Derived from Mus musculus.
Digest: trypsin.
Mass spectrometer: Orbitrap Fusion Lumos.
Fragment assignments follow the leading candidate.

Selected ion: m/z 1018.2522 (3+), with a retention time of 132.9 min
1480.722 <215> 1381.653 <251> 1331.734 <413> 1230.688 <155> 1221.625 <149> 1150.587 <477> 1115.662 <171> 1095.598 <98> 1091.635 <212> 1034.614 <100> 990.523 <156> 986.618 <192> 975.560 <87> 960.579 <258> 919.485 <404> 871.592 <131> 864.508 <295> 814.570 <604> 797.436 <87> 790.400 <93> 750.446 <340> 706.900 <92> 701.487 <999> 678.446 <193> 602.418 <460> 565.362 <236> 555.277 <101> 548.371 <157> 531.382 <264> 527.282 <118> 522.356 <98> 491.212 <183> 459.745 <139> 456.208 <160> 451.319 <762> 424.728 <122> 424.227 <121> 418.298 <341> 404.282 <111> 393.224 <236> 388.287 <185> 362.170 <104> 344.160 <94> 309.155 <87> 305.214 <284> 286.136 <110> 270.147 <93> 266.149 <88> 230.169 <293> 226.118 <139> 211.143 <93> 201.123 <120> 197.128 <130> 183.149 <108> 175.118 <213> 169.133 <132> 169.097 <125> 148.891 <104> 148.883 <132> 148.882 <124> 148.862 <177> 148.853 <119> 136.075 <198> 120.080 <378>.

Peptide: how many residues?
24 residues.

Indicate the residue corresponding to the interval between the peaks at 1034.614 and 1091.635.
Peak-to-peak difference 57.021; matches glycine (G), residue mass 57.021.

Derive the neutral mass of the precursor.
Using (m/z − 1.00728) × 3, the mass is 3051.735 Da.

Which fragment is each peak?
120.08 [immonium F] | 201.12 [int. TV] | 305.21 [intact tag] | 418.30 [b1] | 451.32 [y1] | 531.38 [b2] | 565.36 [y2] | 602.42 [b3] | 678.45 [y3] | 701.49 [b4] | 814.57 [b5] | 864.51 [y5] | 871.59 [b6] | 986.62 [b7] | 1034.61 [y7] | 1091.64 [y8] | 1115.66 [b8] | 1230.69 [b9] | 1331.73 [b10]

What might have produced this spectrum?
[+304.2071]-LIAVIGDEDTVTGFLLGGIGELNK[+304.2071] 0.99

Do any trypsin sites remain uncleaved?
No site was missed.

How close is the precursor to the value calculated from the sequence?
Taking 1018.2524 as the calculated m/z, the error equals -0.2 ppm.

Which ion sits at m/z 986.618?
mz=986.618; ion=b7; description=the first 7 residues (LIAVIGD), charge 1+